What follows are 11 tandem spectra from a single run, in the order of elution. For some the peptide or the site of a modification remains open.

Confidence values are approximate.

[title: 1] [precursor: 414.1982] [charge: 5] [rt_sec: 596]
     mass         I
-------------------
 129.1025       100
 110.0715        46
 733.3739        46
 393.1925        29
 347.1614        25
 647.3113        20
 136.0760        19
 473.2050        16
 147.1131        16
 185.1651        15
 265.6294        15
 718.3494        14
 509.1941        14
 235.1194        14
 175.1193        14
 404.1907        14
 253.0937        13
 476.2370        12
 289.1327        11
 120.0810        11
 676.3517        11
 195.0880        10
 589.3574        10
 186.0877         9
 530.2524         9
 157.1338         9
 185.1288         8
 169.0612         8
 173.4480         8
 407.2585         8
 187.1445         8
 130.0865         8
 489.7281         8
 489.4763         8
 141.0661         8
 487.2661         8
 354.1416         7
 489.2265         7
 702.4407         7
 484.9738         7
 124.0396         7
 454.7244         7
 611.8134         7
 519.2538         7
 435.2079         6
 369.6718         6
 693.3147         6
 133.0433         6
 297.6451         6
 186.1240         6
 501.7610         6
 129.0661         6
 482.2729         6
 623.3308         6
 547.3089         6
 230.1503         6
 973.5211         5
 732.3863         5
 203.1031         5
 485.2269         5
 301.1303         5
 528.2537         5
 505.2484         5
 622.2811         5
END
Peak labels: [(175.1193, "y1 +R"), (393.1925, "y3 +SM"), (530.2524, "y4 +H"), (265.6294, "y4++"), (693.3147, "y5 +Y"), (347.1614, "y5++"), (473.2050, "y7++ +HD"), (404.1907, "y9+++ +HK"), (485.2269, "y11+++ +KD"), (289.1327, "y2-NH3"), (489.2265, "b8-NH3++"), (187.1445, "a2"), (354.1416, "internal TDH"), (110.0715, "H immonium"), (120.0810, "F immonium"), (136.0760, "Y immonium"), (489.7281, "b8-NH3++ M+1")]
Best candidate: LTDHFKDHKHDYHSMR
P(correct): 90%
Other contenders: none
Observed mass: 2065.955 Da | Order not shown by the fragments: L1-F5, K6-D7, H8-K9, H10-D11, S14-M15

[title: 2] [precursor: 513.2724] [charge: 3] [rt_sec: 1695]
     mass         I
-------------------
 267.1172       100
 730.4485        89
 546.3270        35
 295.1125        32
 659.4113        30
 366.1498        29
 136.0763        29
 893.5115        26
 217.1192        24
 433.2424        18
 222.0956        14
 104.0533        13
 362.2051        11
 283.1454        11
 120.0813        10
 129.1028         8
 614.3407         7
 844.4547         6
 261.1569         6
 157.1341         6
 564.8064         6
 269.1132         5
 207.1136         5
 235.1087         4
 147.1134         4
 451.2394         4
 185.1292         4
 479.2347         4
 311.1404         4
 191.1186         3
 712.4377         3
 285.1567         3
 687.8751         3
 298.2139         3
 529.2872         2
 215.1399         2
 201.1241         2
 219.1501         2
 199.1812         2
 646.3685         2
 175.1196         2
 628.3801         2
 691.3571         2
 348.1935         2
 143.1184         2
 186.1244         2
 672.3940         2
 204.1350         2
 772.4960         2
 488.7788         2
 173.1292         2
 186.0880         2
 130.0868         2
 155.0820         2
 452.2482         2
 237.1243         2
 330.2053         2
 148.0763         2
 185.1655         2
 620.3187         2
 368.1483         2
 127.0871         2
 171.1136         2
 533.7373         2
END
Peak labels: [(147.1134, "y1 +K"), (628.3801, "y5"), (844.4547, "y7 +TD"), (529.2872, "y9++ +NV"), (564.8064, "y10++ +A"), (614.3407, "y11++ +V"), (687.8751, "y12++ +F"), (311.1404, "b2 +YF"), (129.1028, "y1-H2O"), (130.0868, "y1-NH3"), (283.1454, "a2"), (120.0813, "F immonium"), (136.0763, "Y immonium")]
Best candidate: YFVANVTDERPVK
P(correct): 90%
Other contenders: none
Observed mass: 1536.795 Da | Order not shown by the fragments: N5-V6, T7-D8, E9-V12
Probably mixed in: MYAIIATGGK (2+, m/z 512.78): y2 204.1350, y3 261.1569, b2 295.1125, y4 362.2051, b3 366.1498, y5 433.2424, b4 479.2347, y6 546.3270, y7 659.4113, y8 730.4485, y9 893.5115

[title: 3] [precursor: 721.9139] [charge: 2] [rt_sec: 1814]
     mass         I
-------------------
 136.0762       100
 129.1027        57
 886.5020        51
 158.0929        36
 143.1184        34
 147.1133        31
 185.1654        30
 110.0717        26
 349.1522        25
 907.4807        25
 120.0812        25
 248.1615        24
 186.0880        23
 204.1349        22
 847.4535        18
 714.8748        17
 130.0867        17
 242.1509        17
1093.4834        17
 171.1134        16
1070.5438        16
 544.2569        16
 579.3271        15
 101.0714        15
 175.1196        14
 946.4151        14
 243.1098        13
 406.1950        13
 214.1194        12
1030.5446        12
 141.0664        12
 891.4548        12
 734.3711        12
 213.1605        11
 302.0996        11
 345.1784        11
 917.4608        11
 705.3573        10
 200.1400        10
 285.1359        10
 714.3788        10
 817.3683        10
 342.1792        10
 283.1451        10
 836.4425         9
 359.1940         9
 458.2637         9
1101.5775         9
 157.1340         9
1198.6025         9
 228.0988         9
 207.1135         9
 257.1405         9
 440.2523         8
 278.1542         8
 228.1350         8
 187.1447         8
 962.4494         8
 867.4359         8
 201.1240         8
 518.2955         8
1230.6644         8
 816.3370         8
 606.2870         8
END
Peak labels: [(147.1133, "y1 +K"), (204.1349, "y2 +G"), (518.2955, "y5 +TVN"), (886.5020, "y9"), (1230.6644, "y13"), (213.1605, "b2 +VI"), (458.2637, "b5 +SSA"), (129.1027, "y1-H2O"), (130.0867, "y1-NH3"), (440.2523, "b5-H2O"), (185.1654, "a2")]
Best candidate: VISSAVPTAVTVNGK
P(correct): 90%
Other contenders: none
Observed mass: 1441.813 Da | Order not shown by the fragments: V1-I2, S3-A5, P7-V10, T11-N13
Probably mixed in: NAYFEC[+57.0215]IHEMK (2+, m/z 721.32): b2 186.0880, y2 278.1542, b3 349.1522, y4 544.2569, y6 817.3683, y7 946.4151, y8 1093.4834

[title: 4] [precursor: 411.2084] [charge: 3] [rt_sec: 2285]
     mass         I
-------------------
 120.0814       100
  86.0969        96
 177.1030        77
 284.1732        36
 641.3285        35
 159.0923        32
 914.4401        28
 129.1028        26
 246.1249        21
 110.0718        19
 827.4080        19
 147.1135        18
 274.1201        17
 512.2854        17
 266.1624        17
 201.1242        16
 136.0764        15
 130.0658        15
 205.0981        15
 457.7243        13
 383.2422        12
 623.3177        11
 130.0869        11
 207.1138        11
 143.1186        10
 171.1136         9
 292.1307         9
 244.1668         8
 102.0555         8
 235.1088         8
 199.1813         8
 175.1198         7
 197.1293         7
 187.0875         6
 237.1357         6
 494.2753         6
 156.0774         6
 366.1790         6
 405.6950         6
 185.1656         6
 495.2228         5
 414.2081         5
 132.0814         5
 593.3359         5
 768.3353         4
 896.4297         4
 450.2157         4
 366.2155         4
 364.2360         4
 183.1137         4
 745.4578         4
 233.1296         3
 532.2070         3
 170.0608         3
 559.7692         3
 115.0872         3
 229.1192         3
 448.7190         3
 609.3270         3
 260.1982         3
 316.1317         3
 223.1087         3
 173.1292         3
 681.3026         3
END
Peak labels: [(147.1135, "y1 +K"), (284.1732, "y2 +H"), (383.2422, "y3 +V"), (512.2854, "y4 +E"), (641.3285, "y5 +E"), (827.4080, "y6 +W"), (414.2081, "y6++"), (914.4401, "y7 +S"), (457.7243, "y7++"), (559.7692, "y9++ +GF"), (171.1136, "b2 +LG"), (129.1028, "y1-H2O"), (130.0869, "y1-NH3"), (266.1624, "y2-H2O"), (366.2155, "y3-NH3"), (494.2753, "y4-H2O"), (623.3177, "y5-H2O"), (405.6950, "y6-NH3++"), (896.4297, "y7-H2O"), (448.7190, "y7-H2O++"), (143.1186, "a2"), (177.1030, "internal GF-CO"), (201.1242, "internal EV-CO"), (205.0981, "internal GF"), (207.1138, "internal FS-CO"), (229.1192, "internal EV"), (235.1088, "internal FS"), (237.1357, "internal VH"), (246.1249, "internal SW-CO"), (274.1201, "internal SW"), (292.1307, "internal GFS"), (316.1317, "internal WE"), (366.1790, "internal EVH"), (495.2228, "internal EEVH"), (532.2070, "internal SWEE"), (86.0969, "L/I immonium"), (102.0555, "E immonium"), (110.0718, "H immonium"), (120.0814, "F immonium"), (159.0923, "W immonium")]
Best candidate: LGFSWEEVHK
P(correct): 99%
Other contenders: none
Observed mass: 1230.603 Da | Order not shown by the fragments: none

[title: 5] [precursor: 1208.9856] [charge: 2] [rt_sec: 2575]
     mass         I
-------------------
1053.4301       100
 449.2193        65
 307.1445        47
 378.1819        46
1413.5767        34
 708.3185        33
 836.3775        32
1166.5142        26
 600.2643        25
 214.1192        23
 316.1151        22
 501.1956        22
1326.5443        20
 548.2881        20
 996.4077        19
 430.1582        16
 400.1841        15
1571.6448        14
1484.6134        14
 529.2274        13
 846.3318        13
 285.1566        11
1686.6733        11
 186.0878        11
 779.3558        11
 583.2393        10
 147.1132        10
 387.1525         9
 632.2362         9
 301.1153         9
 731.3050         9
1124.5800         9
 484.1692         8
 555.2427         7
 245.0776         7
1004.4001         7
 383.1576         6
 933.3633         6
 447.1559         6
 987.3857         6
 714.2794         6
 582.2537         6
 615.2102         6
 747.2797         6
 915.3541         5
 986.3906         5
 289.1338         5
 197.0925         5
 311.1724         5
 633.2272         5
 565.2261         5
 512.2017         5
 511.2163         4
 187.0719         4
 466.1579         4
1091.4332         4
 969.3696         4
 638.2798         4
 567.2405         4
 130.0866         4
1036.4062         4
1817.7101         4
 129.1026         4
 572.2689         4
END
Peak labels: [(147.1132, "y1 +K"), (307.1445, "y2 +C[+57.0215]"), (378.1819, "y3 +A"), (449.2193, "y4 +A"), (548.2881, "y5 +V"), (708.3185, "y6 +C[+57.0215]"), (779.3558, "y7 +A"), (836.3775, "y8 +G"), (996.4077, "y9 +C[+57.0215]"), (1053.4301, "y10 +G"), (1166.5142, "y11 +I"), (1326.5443, "y12 +C[+57.0215]"), (1413.5767, "y13 +S"), (1484.6134, "y14 +A"), (1571.6448, "y15 +S"), (1686.6733, "y16 +D"), (1817.7101, "y17 +M"), (214.1192, "b2 +VN"), (285.1566, "b3 +A"), (400.1841, "b4 +D"), (529.2274, "b5 +E"), (600.2643, "b6 +A"), (731.3050, "b7 +M"), (846.3318, "b8 +D"), (933.3633, "b9 +S"), (1004.4001, "b10 +A"), (1091.4332, "b11 +S"), (129.1026, "y1-H2O"), (130.0866, "y1-NH3"), (289.1338, "y2-H2O"), (1036.4062, "y10-NH3"), (197.0925, "b2-NH3"), (383.1576, "b4-NH3"), (511.2163, "b5-H2O"), (512.2017, "b5-NH3"), (582.2537, "b6-H2O"), (583.2393, "b6-NH3"), (714.2794, "b7-NH3"), (915.3541, "b9-H2O"), (986.3906, "b10-H2O"), (572.2689, "a6"), (186.0878, "internal NA"), (187.0719, "internal AD"), (245.0776, "internal DE"), (301.1153, "internal NAD"), (316.1151, "internal ADE"), (387.1525, "internal ADEA"), (430.1582, "internal NADE"), (447.1559, "internal DEAM"), (987.3857, "b10-H2O M+1")]
Best candidate: VNADEAMDSASC[+57.0215]IGC[+57.0215]GAC[+57.0215]VAAC[+57.0215]K
P(correct): 98%
Other contenders: none
Observed mass: 2415.957 Da | Order not shown by the fragments: V1-N2

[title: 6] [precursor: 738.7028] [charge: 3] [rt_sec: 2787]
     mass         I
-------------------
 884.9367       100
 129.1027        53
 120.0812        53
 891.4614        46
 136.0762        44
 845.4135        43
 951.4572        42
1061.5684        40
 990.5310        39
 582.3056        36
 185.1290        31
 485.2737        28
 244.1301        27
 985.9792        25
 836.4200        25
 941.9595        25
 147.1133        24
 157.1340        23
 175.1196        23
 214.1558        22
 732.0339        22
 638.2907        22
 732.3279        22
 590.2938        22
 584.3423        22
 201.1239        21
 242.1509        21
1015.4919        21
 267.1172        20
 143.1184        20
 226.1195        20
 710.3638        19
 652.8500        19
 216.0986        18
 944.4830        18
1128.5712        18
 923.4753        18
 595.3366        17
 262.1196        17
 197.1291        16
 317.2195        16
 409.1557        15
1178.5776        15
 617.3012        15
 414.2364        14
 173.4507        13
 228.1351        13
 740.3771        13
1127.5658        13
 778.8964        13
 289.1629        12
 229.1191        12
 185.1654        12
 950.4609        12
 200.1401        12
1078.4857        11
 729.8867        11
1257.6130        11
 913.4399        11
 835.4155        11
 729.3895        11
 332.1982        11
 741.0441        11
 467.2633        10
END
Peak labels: [(175.1196, "y1 +R"), (778.8964, "y14++"), (884.9367, "y16++ +PD"), (941.9595, "y17++ +N"), (1015.4919, "y18++ +F"), (185.1290, "b2 +IA"), (332.1982, "b3 +F"), (590.2938, "y5-NH3"), (157.1340, "a2"), (120.0812, "F immonium")]
Best candidate: IAFNPDEEIGQGAHKFDVAR
P(correct): 90%
Other contenders: none
Observed mass: 2213.087 Da | Order not shown by the fragments: I1-A2, P5-D6, E7-A19
Probably mixed in: GIDKAVSC[+57.0215]VVEGIK (2+, m/z 737.90): y1 147.1133, y3 317.2195, b4 414.2364, b5 485.2737, b6 584.3423, y8 891.4614, y9 990.5310, y10 1061.5684

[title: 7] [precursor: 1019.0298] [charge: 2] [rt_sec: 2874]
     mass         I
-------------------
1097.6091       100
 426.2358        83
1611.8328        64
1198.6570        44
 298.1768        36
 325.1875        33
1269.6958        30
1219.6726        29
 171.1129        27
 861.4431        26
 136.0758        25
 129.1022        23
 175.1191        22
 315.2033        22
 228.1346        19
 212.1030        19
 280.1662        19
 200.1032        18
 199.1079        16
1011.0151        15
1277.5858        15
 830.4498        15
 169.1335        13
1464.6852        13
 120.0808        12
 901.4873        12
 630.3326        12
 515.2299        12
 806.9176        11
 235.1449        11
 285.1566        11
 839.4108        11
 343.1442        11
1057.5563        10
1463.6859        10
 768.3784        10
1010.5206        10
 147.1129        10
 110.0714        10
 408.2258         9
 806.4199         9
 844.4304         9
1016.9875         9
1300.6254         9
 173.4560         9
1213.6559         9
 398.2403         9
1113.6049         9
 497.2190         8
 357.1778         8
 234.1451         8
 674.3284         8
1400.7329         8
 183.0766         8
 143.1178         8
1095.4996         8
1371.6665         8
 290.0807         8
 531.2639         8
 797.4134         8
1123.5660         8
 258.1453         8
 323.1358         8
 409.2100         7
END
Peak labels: [(175.1191, "y1 +R"), (531.2639, "y4 +NNQ"), (630.3326, "y5 +V"), (830.4498, "y7 +SI"), (901.4873, "y8 +A"), (1097.6091, "y10 +PV"), (1198.6570, "y11 +T"), (1269.6958, "y12 +A"), (1400.7329, "y13 +M"), (1611.8328, "y15 +PN"), (806.4199, "y15++"), (199.1079, "b2 +TP"), (298.1768, "b3 +V"), (426.2358, "b4 +Q"), (768.3784, "b7 +PNM"), (839.4108, "b8 +A"), (797.4134, "y15-H2O++"), (861.4431, "y16-H2O++"), (280.1662, "b3-H2O"), (408.2258, "b4-H2O"), (409.2100, "b4-NH3"), (171.1129, "a2"), (398.2403, "a4"), (1010.5206, "precursor-NH3++"), (212.1030, "internal PN"), (228.1346, "internal VQ"), (258.1453, "internal VAS"), (325.1875, "internal PVQ"), (343.1442, "internal PNM"), (515.2299, "internal PNMAT"), (806.9176, "y15++ M+1"), (1011.0151, "precursor-NH3++ M+1")]
Best candidate: TPVQPNMATPVASIVNNQR
P(correct): 99%
Other contenders: none
Observed mass: 2036.045 Da | Order not shown by the fragments: T1-P2, P5-N6, P10-V11, S13-I14, N16-Q18

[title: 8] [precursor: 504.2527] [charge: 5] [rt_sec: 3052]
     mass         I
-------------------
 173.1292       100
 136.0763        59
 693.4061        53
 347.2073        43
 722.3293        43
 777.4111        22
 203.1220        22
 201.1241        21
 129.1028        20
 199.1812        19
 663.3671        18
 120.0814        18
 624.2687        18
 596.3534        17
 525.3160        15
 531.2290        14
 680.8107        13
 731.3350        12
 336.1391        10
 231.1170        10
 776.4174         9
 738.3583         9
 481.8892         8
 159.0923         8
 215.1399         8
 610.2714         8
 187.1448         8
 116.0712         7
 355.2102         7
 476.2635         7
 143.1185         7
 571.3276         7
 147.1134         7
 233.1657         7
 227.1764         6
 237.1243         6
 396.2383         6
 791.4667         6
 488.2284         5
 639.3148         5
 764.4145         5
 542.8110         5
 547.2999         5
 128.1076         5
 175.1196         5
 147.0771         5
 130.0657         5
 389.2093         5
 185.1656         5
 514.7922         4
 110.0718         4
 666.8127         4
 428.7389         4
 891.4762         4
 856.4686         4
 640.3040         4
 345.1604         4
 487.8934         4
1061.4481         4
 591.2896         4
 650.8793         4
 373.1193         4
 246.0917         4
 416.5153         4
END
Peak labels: [(147.1134, "y1 +K"), (355.2102, "y3 +HA"), (525.3160, "y5 +GI"), (596.3534, "y6 +A"), (693.4061, "y7 +P"), (347.2073, "y7++"), (856.4686, "y8 +Y"), (428.7389, "y8++"), (201.1241, "b2 +TV"), (129.1028, "y1-H2O"), (173.1292, "a2"), (187.1448, "internal LT-CO"), (215.1399, "internal LT"), (373.1193, "internal PC[+57.0215]D"), (476.2635, "internal PAGIH"), (547.2999, "internal PAGIHA"), (722.3293, "internal PC[+57.0215]DVIH"), (110.0718, "H immonium"), (136.0763, "Y immonium"), (159.0923, "W immonium")]
Best candidate: TVPC[+57.0215]DVIHSHDWLTYPAGIHAK
P(correct): 90%
Other contenders: none
Observed mass: 2516.227 Da | Order not shown by the fragments: T1-V2, P3-T14, G18-I19, H20-A21

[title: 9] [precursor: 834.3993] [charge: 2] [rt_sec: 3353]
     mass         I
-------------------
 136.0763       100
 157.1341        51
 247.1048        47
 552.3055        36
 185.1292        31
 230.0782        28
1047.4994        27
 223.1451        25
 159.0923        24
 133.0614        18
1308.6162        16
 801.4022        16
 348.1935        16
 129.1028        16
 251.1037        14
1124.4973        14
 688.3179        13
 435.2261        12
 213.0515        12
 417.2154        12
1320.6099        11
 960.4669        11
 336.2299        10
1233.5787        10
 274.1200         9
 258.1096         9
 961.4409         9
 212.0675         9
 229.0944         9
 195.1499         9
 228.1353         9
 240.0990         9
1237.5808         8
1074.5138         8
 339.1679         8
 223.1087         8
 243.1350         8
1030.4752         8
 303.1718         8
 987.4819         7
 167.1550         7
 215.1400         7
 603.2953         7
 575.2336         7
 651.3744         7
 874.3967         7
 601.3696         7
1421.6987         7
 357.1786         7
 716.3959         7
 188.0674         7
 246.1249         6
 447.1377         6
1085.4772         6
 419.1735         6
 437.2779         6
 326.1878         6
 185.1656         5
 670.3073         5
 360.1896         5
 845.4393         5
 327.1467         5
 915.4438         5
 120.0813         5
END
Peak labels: [(133.0614, "y1 +N"), (247.1048, "y2 +N"), (360.1896, "y3 +I"), (601.3696, "y5 +KL"), (716.3959, "y6 +D"), (845.4393, "y7 +E"), (960.4669, "y8 +D"), (1047.4994, "y9 +S"), (1233.5787, "y10 +W"), (1320.6099, "y11 +S"), (185.1292, "b2 +AL"), (348.1935, "b3 +Y"), (435.2261, "b4 +S"), (1308.6162, "b11"), (1421.6987, "b12 +I"), (229.0944, "y2-H2O"), (230.0782, "y2-NH3"), (1030.4752, "y9-NH3"), (417.2154, "b4-H2O"), (603.2953, "b5-H2O"), (157.1341, "a2"), (223.1087, "internal YS-CO"), (228.1353, "internal IN"), (246.1249, "internal SW-CO"), (251.1037, "internal YS"), (274.1200, "internal SW"), (447.1377, "internal SDED"), (136.0763, "Y immonium"), (159.0923, "W immonium")]
Best candidate: ALYSWSDEDKLINN
P(correct): 99%
Other contenders: none
Observed mass: 1666.784 Da | Order not shown by the fragments: A1-L2, K10-L11

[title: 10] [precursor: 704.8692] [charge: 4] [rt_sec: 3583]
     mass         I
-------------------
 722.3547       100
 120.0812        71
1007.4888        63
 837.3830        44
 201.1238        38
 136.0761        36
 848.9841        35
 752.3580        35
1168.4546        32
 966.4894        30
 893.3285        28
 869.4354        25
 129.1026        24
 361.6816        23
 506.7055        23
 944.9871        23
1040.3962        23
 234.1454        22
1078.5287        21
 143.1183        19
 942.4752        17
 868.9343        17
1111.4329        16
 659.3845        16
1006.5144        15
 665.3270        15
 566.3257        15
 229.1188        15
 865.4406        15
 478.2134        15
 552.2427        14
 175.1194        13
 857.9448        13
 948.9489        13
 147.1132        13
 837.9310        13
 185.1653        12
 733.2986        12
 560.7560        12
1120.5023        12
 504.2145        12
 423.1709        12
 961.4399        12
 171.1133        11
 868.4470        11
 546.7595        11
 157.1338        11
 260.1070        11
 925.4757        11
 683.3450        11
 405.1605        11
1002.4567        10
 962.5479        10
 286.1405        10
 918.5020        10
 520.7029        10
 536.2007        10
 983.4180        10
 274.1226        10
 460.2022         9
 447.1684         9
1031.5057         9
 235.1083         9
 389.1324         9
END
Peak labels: [(175.1194, "y1 +R"), (659.3845, "y6"), (848.9841, "y16++"), (566.3257, "y16+++"), (962.5479, "y19++ +GGI"), (504.2145, "b9++"), (1120.5023, "b10 +I"), (560.7560, "b10++"), (552.2427, "b10-NH3++")]
Best candidate: MMHENHIGGIPVVDTEGKLVGIVTNR
P(correct): 60%
Other contenders: none
Observed mass: 2815.448 Da

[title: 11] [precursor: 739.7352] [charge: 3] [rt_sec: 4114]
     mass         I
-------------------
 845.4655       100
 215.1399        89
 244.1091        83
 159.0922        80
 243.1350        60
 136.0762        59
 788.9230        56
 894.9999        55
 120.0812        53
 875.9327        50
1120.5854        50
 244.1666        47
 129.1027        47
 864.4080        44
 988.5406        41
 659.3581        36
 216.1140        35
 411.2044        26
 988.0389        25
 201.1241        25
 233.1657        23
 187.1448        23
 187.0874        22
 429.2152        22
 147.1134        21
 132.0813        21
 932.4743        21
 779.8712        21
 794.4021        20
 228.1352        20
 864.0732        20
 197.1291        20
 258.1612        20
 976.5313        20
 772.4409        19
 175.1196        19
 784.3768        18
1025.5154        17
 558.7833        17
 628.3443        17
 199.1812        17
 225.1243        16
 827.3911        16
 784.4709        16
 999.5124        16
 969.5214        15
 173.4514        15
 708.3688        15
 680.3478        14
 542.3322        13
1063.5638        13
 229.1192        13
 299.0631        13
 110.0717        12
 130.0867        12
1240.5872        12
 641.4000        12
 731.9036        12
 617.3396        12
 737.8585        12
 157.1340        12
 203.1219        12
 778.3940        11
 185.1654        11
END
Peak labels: [(147.1134, "y1 +K"), (731.9036, "y13++"), (788.9230, "y14++ +N"), (845.4655, "y15++ +I"), (894.9999, "y16++ +V"), (988.0389, "y17++ +W"), (243.1350, "b2 +EL"), (429.2152, "b3 +W"), (129.1027, "y1-H2O"), (130.0867, "y1-NH3"), (225.1243, "b2-H2O"), (411.2044, "b3-H2O"), (215.1399, "a2"), (136.0762, "Y immonium"), (159.0922, "W immonium"), (988.5406, "y17++ M+1")]
Best candidate: ELWVINSLASPRPTLETYK
P(correct): 90%
Other contenders: none
Observed mass: 2216.184 Da | Order not shown by the fragments: E1-L2, S7-Y18

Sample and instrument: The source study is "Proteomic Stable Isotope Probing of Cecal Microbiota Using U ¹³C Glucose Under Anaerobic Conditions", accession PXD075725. The sample: organism: mouse cecal microbiota; treatment: 100% U-13C glucose labelling; medium: deoxygenated M9 medium with 0.3 g/L sodium thioglycolate; setting: anaerobic incubation. For digestion, trypsin was used. Recorded with HCD fragmentation (instrument: Orbitrap Fusion Lumos).